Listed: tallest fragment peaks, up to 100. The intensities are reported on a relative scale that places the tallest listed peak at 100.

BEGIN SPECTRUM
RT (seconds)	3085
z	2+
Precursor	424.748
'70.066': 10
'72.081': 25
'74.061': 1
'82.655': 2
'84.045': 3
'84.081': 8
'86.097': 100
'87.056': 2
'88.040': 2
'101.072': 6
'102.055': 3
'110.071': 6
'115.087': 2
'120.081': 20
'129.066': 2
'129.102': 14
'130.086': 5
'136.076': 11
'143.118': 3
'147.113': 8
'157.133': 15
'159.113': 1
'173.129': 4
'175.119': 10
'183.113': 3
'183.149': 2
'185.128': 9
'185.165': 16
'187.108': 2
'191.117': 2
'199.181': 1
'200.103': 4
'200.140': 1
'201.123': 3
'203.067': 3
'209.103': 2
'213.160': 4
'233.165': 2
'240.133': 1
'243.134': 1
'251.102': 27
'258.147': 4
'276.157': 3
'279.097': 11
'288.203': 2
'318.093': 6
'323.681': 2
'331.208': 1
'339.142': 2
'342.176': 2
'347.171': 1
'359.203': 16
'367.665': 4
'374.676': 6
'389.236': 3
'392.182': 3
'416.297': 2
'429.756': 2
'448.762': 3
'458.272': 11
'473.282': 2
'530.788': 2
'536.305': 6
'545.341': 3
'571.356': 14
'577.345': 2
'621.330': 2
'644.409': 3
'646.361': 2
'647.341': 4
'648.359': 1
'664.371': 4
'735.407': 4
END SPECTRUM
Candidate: LAQFLEK (confidence 99%)
Elemental formula: C40H65N9O11; Theoretical neutral mass: 847.4804 Da; Bonds covered: 6 of 6; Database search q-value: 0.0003; Measured neutral mass: 847.481 Da
Fragment ions:
y1	147.113
y2	276.157
y3	389.236
y4	536.305
y5	664.371
y6	735.407
b2	185.128
y1-18	129.102
y1-17	130.086
y2-18	258.147
y5-18	646.361
y5-17	647.341
y5-18(2+)	323.681
y6-18(2+)	359.203
a2	157.133
internal AQ	200.103
internal LE	243.134
internal AQF	347.171
imm(E-18)	84.045
imm(K-17)	84.081
imm(L/I)	86.097
imm(Q)	101.072
imm(E)	102.055
imm(F)	120.081

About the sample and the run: Digest: trypsin.